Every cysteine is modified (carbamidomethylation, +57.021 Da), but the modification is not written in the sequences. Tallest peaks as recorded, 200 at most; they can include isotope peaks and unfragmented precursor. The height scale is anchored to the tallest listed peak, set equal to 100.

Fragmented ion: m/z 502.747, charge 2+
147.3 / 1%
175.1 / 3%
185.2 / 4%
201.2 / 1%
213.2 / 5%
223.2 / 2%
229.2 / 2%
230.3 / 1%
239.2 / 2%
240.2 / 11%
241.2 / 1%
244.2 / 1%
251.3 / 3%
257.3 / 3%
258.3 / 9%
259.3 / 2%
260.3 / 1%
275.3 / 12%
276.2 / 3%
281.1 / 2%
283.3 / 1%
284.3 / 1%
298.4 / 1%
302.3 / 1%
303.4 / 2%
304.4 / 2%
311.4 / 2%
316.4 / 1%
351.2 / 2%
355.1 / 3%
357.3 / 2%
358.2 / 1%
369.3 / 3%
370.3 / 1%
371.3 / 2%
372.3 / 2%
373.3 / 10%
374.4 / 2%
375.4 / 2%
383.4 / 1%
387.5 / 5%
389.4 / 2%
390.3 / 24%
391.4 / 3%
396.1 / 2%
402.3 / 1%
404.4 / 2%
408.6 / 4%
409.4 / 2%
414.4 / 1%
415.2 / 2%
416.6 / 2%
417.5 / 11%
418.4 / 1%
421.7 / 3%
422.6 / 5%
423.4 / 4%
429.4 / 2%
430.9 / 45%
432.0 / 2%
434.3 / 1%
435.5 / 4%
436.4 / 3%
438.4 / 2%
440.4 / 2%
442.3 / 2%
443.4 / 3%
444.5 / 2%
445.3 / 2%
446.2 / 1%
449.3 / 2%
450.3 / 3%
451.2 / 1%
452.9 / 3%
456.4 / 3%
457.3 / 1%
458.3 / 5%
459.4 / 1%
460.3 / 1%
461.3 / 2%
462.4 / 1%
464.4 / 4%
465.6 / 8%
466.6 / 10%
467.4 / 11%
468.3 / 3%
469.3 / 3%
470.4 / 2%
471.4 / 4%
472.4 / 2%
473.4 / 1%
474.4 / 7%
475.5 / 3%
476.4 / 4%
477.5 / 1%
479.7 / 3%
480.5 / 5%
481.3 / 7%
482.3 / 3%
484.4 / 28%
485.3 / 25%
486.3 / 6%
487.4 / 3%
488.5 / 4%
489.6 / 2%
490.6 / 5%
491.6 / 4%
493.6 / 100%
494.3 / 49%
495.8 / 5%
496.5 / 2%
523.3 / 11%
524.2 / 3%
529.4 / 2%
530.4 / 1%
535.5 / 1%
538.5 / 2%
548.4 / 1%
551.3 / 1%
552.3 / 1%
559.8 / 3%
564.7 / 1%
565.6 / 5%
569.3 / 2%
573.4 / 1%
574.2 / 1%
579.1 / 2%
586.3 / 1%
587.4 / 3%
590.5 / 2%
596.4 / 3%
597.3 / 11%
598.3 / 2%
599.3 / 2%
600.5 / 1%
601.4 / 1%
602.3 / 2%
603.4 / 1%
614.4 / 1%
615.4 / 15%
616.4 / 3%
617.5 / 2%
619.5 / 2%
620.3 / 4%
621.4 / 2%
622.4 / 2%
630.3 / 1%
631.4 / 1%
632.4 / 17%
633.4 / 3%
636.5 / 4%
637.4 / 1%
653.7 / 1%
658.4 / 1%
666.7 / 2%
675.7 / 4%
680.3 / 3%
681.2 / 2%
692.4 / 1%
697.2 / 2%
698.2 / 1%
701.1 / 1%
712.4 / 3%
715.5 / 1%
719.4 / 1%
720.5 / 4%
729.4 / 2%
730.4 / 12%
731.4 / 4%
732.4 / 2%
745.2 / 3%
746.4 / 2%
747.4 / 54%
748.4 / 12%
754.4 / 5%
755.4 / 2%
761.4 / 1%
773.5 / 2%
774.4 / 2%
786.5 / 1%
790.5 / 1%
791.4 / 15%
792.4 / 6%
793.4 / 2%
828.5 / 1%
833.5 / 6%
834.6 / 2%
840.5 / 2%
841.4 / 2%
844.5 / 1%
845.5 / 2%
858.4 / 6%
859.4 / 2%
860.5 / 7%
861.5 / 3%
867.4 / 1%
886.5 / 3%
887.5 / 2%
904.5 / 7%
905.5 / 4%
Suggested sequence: GSIDEIDQK (firm)
Modified residues: none | Molecular formula: C41H69N11O18 | Calculated mass: 1003.4822 Da | Cleavages seen: 6 of 8 | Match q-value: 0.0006 | Neutral mass: 1003.479 Da
Assigned peaks: 240.2: b3-H2O, 257.3: y2-H2O, 258.3: b3, 275.3: y2, 373.3: b4, 374.4: b4 iso1, 390.3: y3, 391.4: y3 iso1, 430.9: y7++, 465.6: y8-H2O++, 493.6: p-H2O++, 597.3: b6-H2O, 598.3: b6-H2O iso1, 615.4: b6, 616.4: b6 iso1, 632.4: y5, 633.4: y5 iso1, 712.4: b7-H2O, 730.4: b7, 731.4: b7 iso1, 747.4: y6, 748.4: y6 iso1, 858.4: b8, 859.4: b8 iso1

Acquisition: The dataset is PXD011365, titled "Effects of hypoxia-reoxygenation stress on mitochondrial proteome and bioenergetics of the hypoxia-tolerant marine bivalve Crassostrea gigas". The specimen is from Magallana gigas. Recorded for this sample: material: gill mitochondria; extract: phosphoprotein-enriched mitochondrial proteins. Cleaved with trypsin. Fragment masses are of low resolution, good to about 0.5 m/z.